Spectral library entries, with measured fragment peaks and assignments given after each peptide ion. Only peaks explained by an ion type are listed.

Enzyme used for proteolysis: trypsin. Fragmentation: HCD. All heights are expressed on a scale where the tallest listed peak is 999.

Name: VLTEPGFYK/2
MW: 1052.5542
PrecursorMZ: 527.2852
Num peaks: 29
120.081 337 imm F
129.102 168 y1-H2O
130.086 87 y1-NH3
136.076 160 imm Y
147.113 134 y1
155.082 47 int PG
185.165 999 a2
187.144 30 int LT-CO
197.129 65 int LT-H2O
203.103 59 int TE-CO
213.087 40 int TE-H2O
213.160 354 b2
215.140 40 int LT
231.099 70 int TE
249.124 50 y4-NH3^2
296.198 35 b3-H2O
302.150 123 int PGF
310.177 134 y2
314.210 27 b3
457.248 30 y3
465.213 71 int PGFY
468.748 46 y8-H2O^2
514.265 55 y4
611.320 978 y5
722.356 84 y6-H2O
740.365 79 y6
841.408 448 y7
936.485 26 y8-H2O
954.485 122 y8
Estimated confidence: very strong, 99%

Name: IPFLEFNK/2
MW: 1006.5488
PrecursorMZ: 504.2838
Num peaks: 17
120.081 999 imm F
129.103 515 y1-H2O
130.086 178 y1-NH3
147.113 318 y1
183.150 152 a2
211.144 204 b2
217.134 366 int PF-CO
245.129 376 int PF
261.157 199 y2
390.211 81 y6-H2O^2
408.227 111 y3
447.740 605 y7^2
487.255 172 int PFLE
537.271 179 y4
650.353 335 y5
797.420 532 y6
894.473 323 y7
Estimated confidence: very strong, 99%